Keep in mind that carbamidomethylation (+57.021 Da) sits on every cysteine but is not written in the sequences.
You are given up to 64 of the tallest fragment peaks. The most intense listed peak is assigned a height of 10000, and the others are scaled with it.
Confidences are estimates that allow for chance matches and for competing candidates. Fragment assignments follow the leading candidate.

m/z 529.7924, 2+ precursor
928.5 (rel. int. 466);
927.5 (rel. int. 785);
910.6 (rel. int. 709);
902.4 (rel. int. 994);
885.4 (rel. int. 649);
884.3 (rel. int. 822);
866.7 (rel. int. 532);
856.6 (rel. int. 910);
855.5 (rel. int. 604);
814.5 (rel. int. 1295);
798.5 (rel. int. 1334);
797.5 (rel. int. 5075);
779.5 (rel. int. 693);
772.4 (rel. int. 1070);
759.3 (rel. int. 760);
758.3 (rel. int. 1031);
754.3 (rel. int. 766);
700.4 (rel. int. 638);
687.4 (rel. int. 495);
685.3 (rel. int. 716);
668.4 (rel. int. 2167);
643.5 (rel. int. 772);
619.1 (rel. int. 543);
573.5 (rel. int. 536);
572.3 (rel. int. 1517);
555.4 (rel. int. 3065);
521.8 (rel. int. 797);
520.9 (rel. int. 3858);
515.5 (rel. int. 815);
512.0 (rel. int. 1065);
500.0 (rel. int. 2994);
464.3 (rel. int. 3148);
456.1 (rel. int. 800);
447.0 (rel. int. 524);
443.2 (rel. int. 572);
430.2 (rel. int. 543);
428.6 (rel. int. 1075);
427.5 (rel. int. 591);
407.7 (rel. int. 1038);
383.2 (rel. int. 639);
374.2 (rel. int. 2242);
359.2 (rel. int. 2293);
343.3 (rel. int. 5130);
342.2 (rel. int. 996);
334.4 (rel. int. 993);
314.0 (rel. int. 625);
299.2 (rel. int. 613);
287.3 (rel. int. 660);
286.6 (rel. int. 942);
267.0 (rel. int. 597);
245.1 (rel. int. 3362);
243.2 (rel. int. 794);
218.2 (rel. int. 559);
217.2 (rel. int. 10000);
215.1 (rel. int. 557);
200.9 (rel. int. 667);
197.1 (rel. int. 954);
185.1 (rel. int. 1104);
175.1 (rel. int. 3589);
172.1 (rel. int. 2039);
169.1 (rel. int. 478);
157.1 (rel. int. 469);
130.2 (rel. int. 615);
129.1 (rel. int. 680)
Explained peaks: 175.1: y1 | 359.2: y3 | 515.5: y4 | 572.3: y5 | 286.6: y5++ | 343.3: y6++ | 814.5: y7 | 407.7: y7++ | 927.5: y8 | 464.3: y8++ | 245.1: b2 | 374.2: b3 | 700.4: b6 | 797.5: b7 | 884.3: b8 | 157.1: y1-H2O | 342.2: y3-NH3 | 668.4: y6-NH3 | 334.4: y6-H2O++ | 910.6: y8-NH3 | 779.5: b7-H2O | 217.2: a2 | 520.9: prec-H2O++ | 573.5: y5 13C | 798.5: b7 13C | 928.5: y8 13C
Interpretation: MIEIGRPSR [99%]
Monoisotopic mass: 1057.5702 Da; Precursor error: -0.0 ppm; Explained intensity: 62%; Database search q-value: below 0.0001; Source protein: 3-hydroxyacyl-CoA dehydrogenase (MSMEG_5720, A0R465); Position in protein: 590-598; Neutral mass: 1057.570 Da

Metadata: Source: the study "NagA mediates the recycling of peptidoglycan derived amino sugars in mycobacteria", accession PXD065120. Organism(s): Mycolicibacterium smegmatis. Recorded for this sample: material: whole cells; medium: Middlebrook 7H9; time: mid-exponential phase (OD600 0.8); genotype: nagA deletion mutant. Digested with trypsin. Acquisition instrument: Orbitrap Fusion. Low-resolution MS/MS; allow 0.5 m/z on fragment masses.